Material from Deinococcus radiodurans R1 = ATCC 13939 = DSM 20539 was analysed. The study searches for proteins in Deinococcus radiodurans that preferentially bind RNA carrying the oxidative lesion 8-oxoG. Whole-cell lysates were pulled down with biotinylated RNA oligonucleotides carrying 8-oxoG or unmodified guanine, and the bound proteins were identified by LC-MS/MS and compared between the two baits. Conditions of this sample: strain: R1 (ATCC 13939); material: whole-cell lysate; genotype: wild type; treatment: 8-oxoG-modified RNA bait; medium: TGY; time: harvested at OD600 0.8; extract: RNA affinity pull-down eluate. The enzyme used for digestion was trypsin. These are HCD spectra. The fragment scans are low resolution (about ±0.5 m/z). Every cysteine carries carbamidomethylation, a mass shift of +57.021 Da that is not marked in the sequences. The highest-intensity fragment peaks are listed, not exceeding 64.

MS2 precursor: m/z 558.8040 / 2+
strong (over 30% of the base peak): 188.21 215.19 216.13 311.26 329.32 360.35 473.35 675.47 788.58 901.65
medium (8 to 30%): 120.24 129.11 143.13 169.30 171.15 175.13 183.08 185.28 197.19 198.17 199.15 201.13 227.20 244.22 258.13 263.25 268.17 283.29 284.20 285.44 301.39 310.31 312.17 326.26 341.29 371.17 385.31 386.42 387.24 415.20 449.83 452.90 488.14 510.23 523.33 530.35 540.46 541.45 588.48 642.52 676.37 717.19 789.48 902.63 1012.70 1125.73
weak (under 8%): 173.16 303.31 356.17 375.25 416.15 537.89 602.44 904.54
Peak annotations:
175.13	y1 +R
303.31	y3 +GA
360.35	y4 +G
473.35	y5 +L
588.48	y6 +D
675.47	y7 +S
788.58	y8 +L
901.65	y9 +L
216.13	b2 +NT
329.32	b3 +L
199.15	b2-NH3
311.26	b3-H2O
188.21	a2
301.39	a3
676.37	y7+i
789.48	y8+i
902.63	y9+i
Best match: NTLLSDLGGAR [confident]
Modifications: none
Share of listed intensity explained: 54%
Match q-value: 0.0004
Protein's organism: Deinococcus radiodurans